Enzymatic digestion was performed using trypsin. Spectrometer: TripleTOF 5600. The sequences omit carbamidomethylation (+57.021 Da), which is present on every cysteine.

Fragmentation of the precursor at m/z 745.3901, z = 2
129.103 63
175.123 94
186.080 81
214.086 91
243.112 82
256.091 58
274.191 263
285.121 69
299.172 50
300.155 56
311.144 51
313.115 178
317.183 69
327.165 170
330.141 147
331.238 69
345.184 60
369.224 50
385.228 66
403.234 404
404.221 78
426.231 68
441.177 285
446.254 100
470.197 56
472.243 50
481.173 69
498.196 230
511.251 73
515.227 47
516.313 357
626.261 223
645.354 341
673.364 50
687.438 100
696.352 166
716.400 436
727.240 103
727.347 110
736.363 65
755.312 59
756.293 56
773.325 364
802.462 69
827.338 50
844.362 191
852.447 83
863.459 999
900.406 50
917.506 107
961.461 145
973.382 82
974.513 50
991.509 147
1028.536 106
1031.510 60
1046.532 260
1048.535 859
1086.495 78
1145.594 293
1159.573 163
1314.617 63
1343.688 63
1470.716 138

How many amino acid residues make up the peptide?
14 residues in total.

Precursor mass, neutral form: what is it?
1488.766 Da, where the mass equals 2 times (m/z − 1.00728).

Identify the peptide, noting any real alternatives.
GSSLVEDDKIDLAK 0.99

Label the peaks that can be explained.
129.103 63 y1-H2O+
175.123 94 ?
186.080 81 ?
214.086 91 b3-H2O+
243.112 82 ?
256.091 58 ?
274.191 263 ?
285.121 69 ?
299.172 50 ?
300.155 56 ?
311.144 51 ?
313.115 178 ?
317.183 69 a4+
327.165 170 b4-H2O+
330.141 147 ?
331.238 69 y3+
345.184 60 b4+
369.224 50 ?
385.228 66 ?
403.234 404 ?
404.221 78 ?
426.231 68 b5-H2O+
441.177 285 ?
446.254 100 y4+
470.197 56 ?
472.243 50 ?
481.173 69 ?
498.196 230 ?
511.251 73 ?
515.227 47 ?
516.313 357 ?
626.261 223 ?
645.354 341 ?
673.364 50 y12++
687.438 100 y6+
696.352 166 ?
716.400 436 ?
727.240 103 ?
727.347 110 ?
736.363 65 ?
755.312 59 ?
756.293 56 ?
773.325 364 ?
802.462 69 y7+
827.338 50 ?
844.362 191 ?
852.447 83 ?
863.459 999 ?
900.406 50 ?
917.506 107 y8+
961.461 145 ?
973.382 82 ?
974.513 50 ?
991.509 147 ?
1028.536 106 y9-H2O+
1031.510 60 ?
1046.532 260 y9+
1048.535 859 ?
1086.495 78 ?
1145.594 293 y10+
1159.573 163 ?
1314.617 63 ?
1343.688 63 b13+
1470.716 138 ?

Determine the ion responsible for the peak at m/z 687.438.
The ion observed at m/z 687.438 is y6+. It represents the last 6 residues (KIDLAK), charge 1+.

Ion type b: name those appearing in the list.
b4 and b13.